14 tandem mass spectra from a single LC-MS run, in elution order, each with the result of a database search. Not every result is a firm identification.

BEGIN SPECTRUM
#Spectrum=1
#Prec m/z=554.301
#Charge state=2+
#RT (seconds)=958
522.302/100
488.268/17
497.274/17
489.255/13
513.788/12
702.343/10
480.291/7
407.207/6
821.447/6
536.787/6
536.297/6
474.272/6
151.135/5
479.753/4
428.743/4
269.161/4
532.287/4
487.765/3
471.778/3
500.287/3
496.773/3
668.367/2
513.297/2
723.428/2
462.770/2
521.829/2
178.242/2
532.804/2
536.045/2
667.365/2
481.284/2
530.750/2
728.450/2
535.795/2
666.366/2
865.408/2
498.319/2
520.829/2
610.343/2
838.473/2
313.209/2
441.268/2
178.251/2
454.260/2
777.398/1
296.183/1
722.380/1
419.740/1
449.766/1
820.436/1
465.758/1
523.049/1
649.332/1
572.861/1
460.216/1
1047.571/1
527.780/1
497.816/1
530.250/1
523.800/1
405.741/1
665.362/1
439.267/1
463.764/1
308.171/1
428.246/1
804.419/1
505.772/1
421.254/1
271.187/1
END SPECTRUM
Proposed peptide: no confident match

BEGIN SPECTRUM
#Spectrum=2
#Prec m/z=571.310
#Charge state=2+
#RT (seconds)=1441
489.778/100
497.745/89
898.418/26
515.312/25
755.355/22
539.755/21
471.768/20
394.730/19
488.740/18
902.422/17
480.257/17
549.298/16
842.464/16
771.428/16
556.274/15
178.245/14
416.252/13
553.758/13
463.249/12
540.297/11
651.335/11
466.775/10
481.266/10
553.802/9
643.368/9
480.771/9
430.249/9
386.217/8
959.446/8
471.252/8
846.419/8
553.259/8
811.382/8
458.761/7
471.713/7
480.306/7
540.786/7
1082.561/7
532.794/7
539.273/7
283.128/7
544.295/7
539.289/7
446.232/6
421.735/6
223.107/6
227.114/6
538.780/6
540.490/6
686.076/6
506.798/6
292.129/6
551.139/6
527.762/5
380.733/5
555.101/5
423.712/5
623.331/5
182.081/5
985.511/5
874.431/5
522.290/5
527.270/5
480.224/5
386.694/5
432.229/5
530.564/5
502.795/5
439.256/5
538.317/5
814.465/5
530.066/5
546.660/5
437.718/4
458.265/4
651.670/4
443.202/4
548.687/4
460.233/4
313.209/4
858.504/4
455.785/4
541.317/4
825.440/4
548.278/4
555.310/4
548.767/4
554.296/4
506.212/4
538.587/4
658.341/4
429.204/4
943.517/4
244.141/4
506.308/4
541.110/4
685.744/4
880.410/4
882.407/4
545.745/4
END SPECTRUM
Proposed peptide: no peptide assigned

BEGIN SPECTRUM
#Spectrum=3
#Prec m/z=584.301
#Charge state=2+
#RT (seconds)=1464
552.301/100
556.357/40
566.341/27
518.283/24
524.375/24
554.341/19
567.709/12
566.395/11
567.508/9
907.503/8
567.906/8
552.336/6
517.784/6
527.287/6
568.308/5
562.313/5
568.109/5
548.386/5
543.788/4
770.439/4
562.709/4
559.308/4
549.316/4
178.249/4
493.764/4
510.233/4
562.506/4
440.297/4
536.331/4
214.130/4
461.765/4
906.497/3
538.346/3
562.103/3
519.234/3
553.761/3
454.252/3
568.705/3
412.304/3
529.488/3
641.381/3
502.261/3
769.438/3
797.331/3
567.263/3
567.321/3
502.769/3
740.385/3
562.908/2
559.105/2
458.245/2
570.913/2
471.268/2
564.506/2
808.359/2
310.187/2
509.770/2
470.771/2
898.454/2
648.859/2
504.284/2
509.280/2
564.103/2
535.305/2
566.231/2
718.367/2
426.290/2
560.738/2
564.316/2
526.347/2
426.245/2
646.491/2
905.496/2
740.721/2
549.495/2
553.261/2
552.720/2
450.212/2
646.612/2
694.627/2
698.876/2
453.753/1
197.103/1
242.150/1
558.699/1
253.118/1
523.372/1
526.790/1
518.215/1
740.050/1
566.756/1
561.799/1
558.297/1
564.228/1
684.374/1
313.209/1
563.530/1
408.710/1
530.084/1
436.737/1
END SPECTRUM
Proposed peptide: unidentified

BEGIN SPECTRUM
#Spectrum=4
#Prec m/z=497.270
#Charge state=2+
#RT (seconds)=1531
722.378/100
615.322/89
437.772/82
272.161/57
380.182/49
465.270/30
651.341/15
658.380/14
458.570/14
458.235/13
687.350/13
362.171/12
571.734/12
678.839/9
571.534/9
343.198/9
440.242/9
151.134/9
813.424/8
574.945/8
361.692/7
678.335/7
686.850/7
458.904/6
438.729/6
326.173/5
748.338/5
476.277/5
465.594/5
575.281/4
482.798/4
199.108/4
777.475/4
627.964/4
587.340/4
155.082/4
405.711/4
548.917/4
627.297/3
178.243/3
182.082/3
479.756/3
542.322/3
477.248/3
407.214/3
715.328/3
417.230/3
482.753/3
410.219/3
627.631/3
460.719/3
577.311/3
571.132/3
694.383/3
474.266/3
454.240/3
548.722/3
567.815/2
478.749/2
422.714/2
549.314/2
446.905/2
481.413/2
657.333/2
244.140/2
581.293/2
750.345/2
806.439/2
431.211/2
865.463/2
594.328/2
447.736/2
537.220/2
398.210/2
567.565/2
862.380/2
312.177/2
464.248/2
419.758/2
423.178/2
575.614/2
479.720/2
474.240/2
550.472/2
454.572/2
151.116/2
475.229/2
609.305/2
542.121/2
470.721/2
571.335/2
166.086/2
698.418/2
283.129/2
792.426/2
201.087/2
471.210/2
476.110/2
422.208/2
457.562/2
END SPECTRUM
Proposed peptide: no peptide assigned
Seems to contain ions of: RM(+15.99)LPHAPGV (2+, m/z 497.27): y3 272.161, y4 343.198, b3 417.230, y6 577.311, b5 651.341, b6 722.378

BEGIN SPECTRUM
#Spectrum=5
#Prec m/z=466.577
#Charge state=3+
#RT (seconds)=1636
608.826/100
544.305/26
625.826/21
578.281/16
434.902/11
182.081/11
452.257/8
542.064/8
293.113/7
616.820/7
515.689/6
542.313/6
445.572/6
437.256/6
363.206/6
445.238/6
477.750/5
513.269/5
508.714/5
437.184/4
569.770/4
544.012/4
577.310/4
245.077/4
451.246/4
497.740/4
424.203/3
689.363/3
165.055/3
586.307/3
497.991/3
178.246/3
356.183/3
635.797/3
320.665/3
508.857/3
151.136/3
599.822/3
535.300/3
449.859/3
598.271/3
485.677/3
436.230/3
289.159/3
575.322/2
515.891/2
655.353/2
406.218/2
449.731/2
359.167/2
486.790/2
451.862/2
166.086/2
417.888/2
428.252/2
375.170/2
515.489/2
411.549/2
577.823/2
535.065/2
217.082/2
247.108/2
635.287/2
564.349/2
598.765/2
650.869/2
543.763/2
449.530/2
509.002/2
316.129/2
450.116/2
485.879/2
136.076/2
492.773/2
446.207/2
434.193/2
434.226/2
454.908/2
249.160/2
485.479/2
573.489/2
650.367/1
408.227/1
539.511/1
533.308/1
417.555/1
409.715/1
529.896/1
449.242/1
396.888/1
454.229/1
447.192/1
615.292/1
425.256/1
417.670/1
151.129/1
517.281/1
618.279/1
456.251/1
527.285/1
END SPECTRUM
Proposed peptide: no reliable match

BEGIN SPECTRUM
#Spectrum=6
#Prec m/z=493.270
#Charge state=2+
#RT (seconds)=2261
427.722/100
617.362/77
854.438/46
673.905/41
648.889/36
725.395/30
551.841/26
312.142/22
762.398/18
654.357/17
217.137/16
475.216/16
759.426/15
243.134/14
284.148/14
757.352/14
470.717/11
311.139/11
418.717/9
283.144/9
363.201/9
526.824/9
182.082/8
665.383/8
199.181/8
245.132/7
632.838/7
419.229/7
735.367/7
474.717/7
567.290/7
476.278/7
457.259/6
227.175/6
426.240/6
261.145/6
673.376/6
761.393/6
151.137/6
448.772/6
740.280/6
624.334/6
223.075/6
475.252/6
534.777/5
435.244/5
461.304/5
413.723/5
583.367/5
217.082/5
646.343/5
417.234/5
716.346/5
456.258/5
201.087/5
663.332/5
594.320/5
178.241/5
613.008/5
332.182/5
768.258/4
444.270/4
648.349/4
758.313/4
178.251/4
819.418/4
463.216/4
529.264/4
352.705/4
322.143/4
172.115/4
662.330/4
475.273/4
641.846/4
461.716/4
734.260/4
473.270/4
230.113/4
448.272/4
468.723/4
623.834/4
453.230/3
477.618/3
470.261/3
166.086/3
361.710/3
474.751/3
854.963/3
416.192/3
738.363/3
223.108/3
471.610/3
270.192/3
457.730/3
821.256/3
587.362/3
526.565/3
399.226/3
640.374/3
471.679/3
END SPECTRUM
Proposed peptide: RLPESAAEL (70%)
Assignments:
230.113	internal SAA
243.134	y2-18
261.145	y2
270.192	b2
332.182	y3
363.201	b7(2+)
418.717	b8-18(2+)
427.722	b8(2+)
654.357	b6
716.346	y7
725.395	b7
854.438	b8

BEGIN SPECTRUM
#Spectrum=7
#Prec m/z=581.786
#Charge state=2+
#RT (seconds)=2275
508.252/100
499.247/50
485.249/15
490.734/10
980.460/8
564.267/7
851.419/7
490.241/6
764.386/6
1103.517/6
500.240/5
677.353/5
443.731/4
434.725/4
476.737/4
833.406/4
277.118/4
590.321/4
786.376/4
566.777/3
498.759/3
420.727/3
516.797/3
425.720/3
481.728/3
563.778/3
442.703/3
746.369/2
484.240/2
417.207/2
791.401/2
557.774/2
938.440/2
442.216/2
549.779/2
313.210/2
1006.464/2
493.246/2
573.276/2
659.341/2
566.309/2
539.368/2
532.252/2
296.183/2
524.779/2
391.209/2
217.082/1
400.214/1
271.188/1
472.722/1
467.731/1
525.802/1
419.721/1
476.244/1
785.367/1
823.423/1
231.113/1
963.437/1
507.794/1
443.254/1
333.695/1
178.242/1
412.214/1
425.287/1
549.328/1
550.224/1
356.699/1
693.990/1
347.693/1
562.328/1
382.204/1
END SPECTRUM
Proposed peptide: none found

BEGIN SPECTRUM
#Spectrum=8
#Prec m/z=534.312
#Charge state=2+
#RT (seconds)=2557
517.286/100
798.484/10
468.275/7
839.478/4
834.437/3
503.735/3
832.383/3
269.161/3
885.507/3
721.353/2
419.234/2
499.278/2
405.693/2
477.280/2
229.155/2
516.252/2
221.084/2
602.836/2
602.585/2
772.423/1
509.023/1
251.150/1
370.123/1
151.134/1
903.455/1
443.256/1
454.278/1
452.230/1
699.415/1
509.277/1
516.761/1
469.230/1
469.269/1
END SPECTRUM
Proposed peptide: not identified

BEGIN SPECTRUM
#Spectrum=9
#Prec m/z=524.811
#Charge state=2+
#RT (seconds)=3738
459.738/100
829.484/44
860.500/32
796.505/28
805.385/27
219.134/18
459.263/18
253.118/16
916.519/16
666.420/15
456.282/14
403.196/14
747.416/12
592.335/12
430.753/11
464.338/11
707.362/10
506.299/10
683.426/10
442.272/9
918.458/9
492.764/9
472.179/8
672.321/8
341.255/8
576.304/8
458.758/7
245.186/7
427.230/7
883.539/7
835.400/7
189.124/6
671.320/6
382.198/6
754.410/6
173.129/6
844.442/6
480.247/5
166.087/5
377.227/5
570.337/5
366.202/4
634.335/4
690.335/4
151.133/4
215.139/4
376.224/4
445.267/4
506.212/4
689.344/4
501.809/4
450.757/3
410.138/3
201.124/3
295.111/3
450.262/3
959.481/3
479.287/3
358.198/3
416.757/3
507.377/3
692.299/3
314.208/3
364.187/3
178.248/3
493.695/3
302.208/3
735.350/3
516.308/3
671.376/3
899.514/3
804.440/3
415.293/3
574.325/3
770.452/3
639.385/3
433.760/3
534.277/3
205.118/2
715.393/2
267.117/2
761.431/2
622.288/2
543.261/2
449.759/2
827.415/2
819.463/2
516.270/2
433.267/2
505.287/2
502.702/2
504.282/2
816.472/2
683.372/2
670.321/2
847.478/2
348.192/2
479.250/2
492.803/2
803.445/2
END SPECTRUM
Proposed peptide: LRSNVLLSF (65%)
Assignments:
166.087	y1
253.118	y2
348.192	y3-18
366.202	y3
433.267	b8-18(2+)
433.760	b8-17(2+)
442.272	b8(2+)
459.263	y8-18(2+)
479.287	y4
570.337	b5
683.426	b6
796.505	b7
883.539	b8

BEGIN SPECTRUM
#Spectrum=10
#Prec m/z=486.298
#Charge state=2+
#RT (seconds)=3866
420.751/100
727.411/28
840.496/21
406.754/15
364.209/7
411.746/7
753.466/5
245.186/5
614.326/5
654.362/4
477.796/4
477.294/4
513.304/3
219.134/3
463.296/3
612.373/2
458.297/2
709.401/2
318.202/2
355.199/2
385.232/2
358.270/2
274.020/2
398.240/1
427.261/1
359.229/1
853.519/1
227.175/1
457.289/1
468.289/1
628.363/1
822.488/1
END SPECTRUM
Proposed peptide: ALGRESLIL (85%)
PTMs: none
Assignments:
227.175	y2-18
245.186	y2
355.199	b7-18(2+)
358.270	y3
364.209	b7(2+)
385.232	y7-18(2+)
411.746	b8-18(2+)
420.751	b8(2+)
477.294	p-18(2+)
477.796	p-18(2+) 13C
614.326	b6
709.401	b7-18
727.411	b7
822.488	b8-18
840.496	b8

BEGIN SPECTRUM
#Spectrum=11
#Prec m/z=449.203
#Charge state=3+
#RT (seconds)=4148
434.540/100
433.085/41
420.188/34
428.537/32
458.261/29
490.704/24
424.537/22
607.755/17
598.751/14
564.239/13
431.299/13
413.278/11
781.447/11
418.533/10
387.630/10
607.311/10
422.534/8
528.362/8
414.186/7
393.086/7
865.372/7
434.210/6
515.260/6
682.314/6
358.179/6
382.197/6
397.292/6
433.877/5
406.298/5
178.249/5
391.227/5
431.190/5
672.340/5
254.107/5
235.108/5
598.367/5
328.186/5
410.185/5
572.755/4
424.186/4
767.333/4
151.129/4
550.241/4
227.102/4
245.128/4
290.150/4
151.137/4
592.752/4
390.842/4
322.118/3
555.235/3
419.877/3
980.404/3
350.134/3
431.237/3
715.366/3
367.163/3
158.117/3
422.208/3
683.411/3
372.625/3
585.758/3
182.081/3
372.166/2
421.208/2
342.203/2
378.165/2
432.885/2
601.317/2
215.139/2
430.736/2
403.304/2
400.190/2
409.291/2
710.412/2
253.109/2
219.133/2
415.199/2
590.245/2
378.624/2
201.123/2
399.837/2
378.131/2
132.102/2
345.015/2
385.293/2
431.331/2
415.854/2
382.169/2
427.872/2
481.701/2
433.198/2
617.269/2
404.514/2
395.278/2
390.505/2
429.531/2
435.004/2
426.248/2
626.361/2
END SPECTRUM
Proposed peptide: no confident match

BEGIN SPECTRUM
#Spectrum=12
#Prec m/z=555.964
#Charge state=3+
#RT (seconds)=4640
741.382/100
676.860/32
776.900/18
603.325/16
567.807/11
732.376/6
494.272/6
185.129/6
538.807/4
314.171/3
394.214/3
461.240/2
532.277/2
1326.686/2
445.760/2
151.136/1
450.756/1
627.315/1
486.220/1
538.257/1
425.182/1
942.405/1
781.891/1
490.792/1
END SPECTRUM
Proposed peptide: LAEFAFSLYRQLAH (99%)
PTMs: none
Assignments:
185.129	b2
314.171	b3
394.214	y6(2+)
450.756	y7(2+)
461.240	b4
494.272	y8(2+)
532.277	b5
567.807	y9(2+)
603.325	y10(2+)
676.860	y11(2+)
732.376	y12-18(2+)
741.382	y12(2+)
776.900	y13(2+)
1326.686	b11

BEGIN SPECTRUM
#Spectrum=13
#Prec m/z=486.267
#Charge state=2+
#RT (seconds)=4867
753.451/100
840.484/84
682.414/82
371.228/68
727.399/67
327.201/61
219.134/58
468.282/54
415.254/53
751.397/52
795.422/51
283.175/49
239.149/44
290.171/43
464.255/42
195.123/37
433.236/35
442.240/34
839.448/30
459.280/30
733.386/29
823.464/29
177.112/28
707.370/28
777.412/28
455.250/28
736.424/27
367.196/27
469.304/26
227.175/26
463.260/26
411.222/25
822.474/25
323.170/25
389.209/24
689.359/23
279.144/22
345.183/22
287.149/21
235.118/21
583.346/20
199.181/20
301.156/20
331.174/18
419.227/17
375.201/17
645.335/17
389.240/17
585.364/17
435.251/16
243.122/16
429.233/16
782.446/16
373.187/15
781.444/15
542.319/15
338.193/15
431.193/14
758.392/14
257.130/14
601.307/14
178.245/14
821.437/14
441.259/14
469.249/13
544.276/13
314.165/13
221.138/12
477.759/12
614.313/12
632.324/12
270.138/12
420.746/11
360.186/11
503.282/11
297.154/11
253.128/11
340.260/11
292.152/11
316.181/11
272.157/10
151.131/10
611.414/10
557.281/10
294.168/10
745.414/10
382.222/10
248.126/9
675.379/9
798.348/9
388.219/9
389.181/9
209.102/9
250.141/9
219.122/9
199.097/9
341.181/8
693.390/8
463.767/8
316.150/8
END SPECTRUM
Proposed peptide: unassigned

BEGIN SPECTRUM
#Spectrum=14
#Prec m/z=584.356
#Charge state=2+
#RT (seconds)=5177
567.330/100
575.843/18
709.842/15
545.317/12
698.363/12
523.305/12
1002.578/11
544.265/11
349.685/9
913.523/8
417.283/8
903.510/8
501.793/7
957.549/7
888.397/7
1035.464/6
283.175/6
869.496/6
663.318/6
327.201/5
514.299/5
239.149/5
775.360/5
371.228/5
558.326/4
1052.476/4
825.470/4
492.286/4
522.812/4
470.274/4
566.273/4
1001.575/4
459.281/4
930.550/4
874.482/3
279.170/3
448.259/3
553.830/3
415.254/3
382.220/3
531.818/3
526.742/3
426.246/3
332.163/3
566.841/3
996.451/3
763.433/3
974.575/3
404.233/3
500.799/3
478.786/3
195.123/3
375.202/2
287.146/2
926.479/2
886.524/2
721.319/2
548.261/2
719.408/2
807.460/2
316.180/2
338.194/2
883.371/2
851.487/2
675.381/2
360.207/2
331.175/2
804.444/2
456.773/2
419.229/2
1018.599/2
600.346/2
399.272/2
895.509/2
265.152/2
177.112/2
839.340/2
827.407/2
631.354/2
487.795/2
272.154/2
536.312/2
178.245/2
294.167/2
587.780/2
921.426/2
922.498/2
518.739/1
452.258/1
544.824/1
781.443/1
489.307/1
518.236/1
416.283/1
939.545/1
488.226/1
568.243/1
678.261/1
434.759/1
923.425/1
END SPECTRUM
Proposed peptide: no reliable match

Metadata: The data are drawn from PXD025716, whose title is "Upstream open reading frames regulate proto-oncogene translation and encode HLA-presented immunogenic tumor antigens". The sample under study is from Homo sapiens. Sample conditions: material: CD34-enriched hematopoietic progenitor cells from mobilized blood; clinical group: benign (no hematological malignancy); extract: HLA class I peptides (W6/32 immunoaffinity); method: nano-LC-MS/MS, Orbitrap Fusion Lumos, CID, positive. Protease treatment was omitted before the peptides were measured. Fragmentation: CID.